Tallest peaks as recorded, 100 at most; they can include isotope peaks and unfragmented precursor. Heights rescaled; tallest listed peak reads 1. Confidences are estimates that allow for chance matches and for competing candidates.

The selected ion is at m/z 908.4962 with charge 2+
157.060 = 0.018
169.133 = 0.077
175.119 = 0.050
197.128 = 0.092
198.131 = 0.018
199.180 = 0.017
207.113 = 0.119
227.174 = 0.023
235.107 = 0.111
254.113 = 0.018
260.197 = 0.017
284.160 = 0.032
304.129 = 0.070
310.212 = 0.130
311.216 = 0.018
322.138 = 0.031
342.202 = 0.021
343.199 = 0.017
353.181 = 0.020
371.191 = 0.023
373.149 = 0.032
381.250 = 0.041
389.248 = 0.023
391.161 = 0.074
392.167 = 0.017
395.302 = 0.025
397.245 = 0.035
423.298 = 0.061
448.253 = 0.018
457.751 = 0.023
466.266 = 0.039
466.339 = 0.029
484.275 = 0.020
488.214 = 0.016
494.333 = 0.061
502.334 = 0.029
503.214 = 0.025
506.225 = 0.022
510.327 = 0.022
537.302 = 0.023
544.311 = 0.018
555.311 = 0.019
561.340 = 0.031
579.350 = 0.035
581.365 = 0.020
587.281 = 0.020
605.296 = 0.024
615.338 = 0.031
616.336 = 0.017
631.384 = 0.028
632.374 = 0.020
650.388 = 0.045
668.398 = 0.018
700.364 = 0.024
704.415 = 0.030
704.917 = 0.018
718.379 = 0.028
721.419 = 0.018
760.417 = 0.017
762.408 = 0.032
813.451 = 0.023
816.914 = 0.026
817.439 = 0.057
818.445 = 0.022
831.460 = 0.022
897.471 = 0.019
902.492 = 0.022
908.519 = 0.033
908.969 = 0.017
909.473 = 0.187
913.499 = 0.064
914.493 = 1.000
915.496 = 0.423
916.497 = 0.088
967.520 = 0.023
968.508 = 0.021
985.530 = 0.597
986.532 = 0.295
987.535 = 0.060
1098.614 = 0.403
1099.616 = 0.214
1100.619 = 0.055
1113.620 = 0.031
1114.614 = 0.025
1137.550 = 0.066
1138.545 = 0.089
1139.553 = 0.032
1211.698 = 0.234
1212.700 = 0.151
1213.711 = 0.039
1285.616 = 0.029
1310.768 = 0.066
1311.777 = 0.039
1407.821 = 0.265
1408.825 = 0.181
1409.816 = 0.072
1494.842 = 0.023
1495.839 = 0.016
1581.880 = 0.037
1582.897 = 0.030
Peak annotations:
| m/z | ion |
|---|---|
| 175.119 | y1 +R |
| 389.248 | y3 +TL |
| 502.334 | y4 +I |
| 631.384 | y5 +E |
| 760.417 | y6 +E |
| 817.439 | y7 +G |
| 914.493 | y8 +P |
| 457.751 | y8++ |
| 985.530 | y9 +A |
| 1098.614 | y10 +L |
| 1211.698 | y11 +L |
| 1310.768 | y12 +V |
| 1407.821 | y13 +P |
| 704.415 | y13++ |
| 1494.842 | y14 +S |
| 1581.880 | y15 +S |
| 235.107 | b2 +AY |
| 322.138 | b3 +S |
| 506.225 | b5 +SP |
| 605.296 | b6 +V |
| 718.379 | b7 +L |
| 831.460 | b8 +L |
| 902.492 | b9 +A |
| 897.471 | y8-NH3 |
| 967.520 | y9-H2O |
| 968.508 | y9-NH3 |
| 304.129 | b3-H2O |
| 391.161 | b4-H2O |
| 488.214 | b5-H2O |
| 587.281 | b6-H2O |
| 700.364 | b7-H2O |
| 813.451 | b8-H2O |
| 207.113 | a2 |
| 169.133 | int. PV-CO |
| 197.128 | int. PV |
| 199.180 | int. LL-CO |
| 227.174 | int. LL |
| 284.160 | int. SPV |
| 310.212 | int. PVL |
| 371.191 | int. SSPV |
| 397.245 | int. SPVL |
| 423.298 | int. PVLL |
| 494.333 | int. PVLLA |
| 198.131 | int. PV iso1 |
| 311.216 | int. PVL iso1 |
| 392.167 | b4-H2O iso1 |
| 704.917 | y13++ iso1 |
| 818.445 | y7 iso1 |
| 915.496 | y8 iso1 |
| 916.497 | y8 iso2 |
| 986.532 | y9 iso1 |
| 987.535 | y9 iso2 |
| 1099.616 | y10 iso1 |
| 1100.619 | y10 iso2 |
| 1212.700 | y11 iso1 |
| 1213.711 | y11 iso2 |
| 1311.777 | y12 iso1 |
| 1408.825 | y13 iso1 |
| 1409.816 | y13 iso2 |
| 1495.839 | y14 iso1 |
Possible identities:
- AYSSPVLLAPGEEITLR, 0.99
Modified residues: none
Error: +0.0 ppm
Intensity explained: 82%
Bond coverage: 14 of 16
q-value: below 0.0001
Protein's organism: Aquifex aeolicus
Measured neutral mass: 1814.978 Da
Residues whose order the peaks leave open: A1-Y2, T15-L16

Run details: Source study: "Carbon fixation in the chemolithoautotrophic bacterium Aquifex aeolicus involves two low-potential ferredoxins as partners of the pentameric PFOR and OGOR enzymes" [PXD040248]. Material from Aquifex aeolicus was analysed. enzyme=trypsin. Data were collected with HCD fragmentation on Q Exactive.